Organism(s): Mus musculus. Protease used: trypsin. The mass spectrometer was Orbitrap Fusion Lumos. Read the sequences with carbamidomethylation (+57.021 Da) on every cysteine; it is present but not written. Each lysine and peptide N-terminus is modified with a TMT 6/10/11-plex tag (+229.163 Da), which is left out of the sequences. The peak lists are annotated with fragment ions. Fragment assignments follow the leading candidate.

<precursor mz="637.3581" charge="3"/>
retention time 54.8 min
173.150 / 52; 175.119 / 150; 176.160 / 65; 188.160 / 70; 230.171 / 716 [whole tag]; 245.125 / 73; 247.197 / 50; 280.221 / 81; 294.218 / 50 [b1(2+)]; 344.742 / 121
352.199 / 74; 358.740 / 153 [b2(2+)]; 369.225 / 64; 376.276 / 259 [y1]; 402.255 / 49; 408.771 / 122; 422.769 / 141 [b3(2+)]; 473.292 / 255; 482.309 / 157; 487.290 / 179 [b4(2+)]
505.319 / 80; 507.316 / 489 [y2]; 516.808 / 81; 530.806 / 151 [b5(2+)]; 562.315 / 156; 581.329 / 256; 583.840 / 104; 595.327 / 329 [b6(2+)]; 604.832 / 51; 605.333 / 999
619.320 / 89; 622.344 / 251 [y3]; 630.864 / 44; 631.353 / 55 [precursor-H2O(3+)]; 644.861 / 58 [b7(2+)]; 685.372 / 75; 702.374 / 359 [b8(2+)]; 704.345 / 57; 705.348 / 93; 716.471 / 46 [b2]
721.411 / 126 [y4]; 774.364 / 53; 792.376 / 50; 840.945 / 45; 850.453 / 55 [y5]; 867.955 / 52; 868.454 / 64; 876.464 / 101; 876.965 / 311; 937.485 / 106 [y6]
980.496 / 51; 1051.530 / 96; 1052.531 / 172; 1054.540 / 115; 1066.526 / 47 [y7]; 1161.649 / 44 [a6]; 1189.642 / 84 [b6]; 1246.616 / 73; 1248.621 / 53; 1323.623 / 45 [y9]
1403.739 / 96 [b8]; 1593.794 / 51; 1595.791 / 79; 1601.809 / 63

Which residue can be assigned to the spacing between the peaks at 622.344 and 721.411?
The step is 99.067; valine (V) has residue mass 99.068 and matches it.

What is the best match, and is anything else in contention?
KEQESEVDMK
How sure: 0.99

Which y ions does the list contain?
y1, y2, y3, y4, y5, y6, y7 and y9.

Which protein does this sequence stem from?
NADH dehydrogenase [ubiquinone] iron-sulfur protein 8, mitochondrial (Ndufs8, Q8K3J1), residues 42 to 51.

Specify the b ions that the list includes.
b1, b2, b3, b4, b5, b6, b7 and b8.